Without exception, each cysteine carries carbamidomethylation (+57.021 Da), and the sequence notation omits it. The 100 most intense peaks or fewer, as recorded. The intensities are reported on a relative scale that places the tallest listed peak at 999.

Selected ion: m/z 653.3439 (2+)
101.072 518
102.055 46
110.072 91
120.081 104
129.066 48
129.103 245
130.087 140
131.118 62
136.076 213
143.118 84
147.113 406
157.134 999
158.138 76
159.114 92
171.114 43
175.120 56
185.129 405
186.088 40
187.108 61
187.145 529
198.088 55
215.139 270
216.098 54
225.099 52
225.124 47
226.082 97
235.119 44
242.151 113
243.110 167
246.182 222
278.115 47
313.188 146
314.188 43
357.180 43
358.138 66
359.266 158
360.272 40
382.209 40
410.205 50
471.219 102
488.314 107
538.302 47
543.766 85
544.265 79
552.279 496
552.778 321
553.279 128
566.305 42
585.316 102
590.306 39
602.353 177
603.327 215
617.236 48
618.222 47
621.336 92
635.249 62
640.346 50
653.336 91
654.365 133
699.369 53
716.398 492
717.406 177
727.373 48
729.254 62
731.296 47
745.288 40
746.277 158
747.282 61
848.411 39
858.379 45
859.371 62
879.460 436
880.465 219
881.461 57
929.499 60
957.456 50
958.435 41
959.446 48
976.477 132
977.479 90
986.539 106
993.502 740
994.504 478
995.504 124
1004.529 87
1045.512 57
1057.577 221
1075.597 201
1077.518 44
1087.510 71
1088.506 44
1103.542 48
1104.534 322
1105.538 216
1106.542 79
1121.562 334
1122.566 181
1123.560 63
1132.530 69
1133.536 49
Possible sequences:
* ALQNYNNELVK (99%)
Mods: none
Molecular formula: C57H92N16O19
Calculated mass: 1304.6725 Da
Precursor error: +0.6 ppm
Intensity explained: 67%
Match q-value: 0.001
Protein: Microtubule nucleation factor SSNA1 (SSNA1, O43805)
Residues: 7-17
Precursor neutral mass: 1304.673 Da
Marked peaks: [(157.134, "a2+"), (993.502, "y8+"), (101.072, "Imm-Q"), (552.279, "y9-H2O++"), (716.398, "y6+"), (994.504, "y8+ 13C"), (879.460, "y7+"), (147.113, "y1+"), (185.129, "b2+"), (1121.562, "y9+"), (1104.534, "y9-NH3+"), (552.778, "y9-H2O++ 13C"), (129.103, "y1-H2O+"), (246.182, "y2+"), (880.465, "y7+ 13C"), (1105.538, "y9-NH3+ 13C"), (136.076, "Imm-Y"), (1122.566, "y9+ 13C"), (602.353, "y5+"), (717.406, "y6+ 13C"), (243.110, "QN internal"), (359.266, "y3+"), (313.188, "b3+"), (130.087, "y1-NH3+"), (976.477, "y8-NH3+"), (553.279, "y9-H2O++ 13C2"), (995.504, "y8+ 13C2"), (242.151, "LQ internal"), (488.314, "y4+"), (471.219, "NNEL internal"), (977.479, "y8-NH3+ 13C"), (1106.542, "y9-NH3+ 13C2"), (158.138, "a2+ 13C"), (358.138, "NNE internal"), (1123.560, "y9+ 13C2"), (881.461, "y7+ 13C2"), (699.369, "y6-NH3+"), (410.205, "b4-NH3+"), (1103.542, "y9-H2O+"), (278.115, "NY internal"), (102.055, "Imm-E"), (314.188, "b3+ 13C"), (357.180, "NEL internal"), (360.272, "y3+ 13C")]

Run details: Organism: Homo sapiens. The proteins were cleaved with trypsin. Acquisition instrument: Orbitrap Fusion Lumos.